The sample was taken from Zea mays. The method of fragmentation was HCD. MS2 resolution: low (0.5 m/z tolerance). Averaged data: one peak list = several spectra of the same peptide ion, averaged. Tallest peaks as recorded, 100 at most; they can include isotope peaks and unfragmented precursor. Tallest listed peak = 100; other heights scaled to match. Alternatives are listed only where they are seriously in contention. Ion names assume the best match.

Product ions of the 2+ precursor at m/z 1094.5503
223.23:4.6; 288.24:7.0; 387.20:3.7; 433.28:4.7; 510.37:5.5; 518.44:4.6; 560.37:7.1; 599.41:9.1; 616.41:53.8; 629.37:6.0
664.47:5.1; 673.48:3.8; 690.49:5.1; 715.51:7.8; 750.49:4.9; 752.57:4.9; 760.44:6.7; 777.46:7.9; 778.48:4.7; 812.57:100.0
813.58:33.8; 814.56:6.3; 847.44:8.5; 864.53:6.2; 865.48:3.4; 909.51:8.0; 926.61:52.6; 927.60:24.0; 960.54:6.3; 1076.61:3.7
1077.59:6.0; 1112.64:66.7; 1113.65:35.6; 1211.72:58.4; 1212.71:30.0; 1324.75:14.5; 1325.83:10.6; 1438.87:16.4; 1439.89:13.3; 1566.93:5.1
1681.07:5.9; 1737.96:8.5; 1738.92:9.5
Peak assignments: 616.41 (y5+), 715.51 (y6+ +V), 812.57 (y7+ +P), 926.61 (y8+ +N), 1112.64 (y9+ +W), 1211.72 (y10+ +V), 1324.75 (y11+ +I), 1438.87 (y12+ +N), 1566.93 (y13+ +Q), 1681.07 (y15+ +GG), 1737.96 (y16+ +G), 288.24 (b3+ +SIS), 750.49 (b8+), 864.53 (b9+ +N), 1076.61 (b11+ +IV), 599.41 (y5-NH3+), 909.51 (y8-NH3+), 433.28 (b4-H2O+), 847.44 (b9-NH3+), 960.54 (b10-NH3+), 813.58 (y7+ isotope), 865.48 (b9+ isotope), 927.60 (y8+ isotope), 1113.65 (y9+ isotope), 1212.71 (y10+ isotope), 1325.83 (y11+ isotope), 1439.89 (y12+ isotope), 1738.92 (y16+ isotope)
Candidate: SISYGGGQNIVWNPVGPTWR (very high)
Elemental formula: C100H146N28O28
Calculated monoisotopic mass: 2187.0861 Da
Explained intensity: 88%